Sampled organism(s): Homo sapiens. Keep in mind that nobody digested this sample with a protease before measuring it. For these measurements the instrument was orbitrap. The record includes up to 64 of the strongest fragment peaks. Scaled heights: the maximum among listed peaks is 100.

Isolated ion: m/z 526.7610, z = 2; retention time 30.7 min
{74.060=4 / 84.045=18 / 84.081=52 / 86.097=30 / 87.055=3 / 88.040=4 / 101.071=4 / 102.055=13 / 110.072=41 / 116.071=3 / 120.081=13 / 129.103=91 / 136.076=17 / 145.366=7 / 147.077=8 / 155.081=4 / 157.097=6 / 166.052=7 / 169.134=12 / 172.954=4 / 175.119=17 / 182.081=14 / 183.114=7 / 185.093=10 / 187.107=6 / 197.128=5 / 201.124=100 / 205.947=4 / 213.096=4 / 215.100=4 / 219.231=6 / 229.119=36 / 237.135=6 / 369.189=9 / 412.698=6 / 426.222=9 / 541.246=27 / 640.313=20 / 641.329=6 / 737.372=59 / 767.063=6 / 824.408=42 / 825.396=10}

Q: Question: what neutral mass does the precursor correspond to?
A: First m/z − 1.00728, then × 2: 1051.507 Da.

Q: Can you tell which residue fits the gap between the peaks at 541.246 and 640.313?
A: The separation is 99.067, consistent with valine (V) at residue mass 99.068.

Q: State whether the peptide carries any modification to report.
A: The answer is no.

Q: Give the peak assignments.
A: 86.097 Imm-L/I, 87.055 Imm-N, 88.040 a1, 110.072 Imm-H, 157.097 int. SP-CO, 169.134 int. PV-CO, 175.119 y1, 185.093 int. SP, 197.128 int. PV, 201.124 a2, 229.119 b2, 369.189 y6^2, 426.222 y3, 541.246 y4, 640.313 y5, 737.372 y6, 824.408 y7

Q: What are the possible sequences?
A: DISPVDNHR
Certainty: very high

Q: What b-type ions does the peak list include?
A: b2.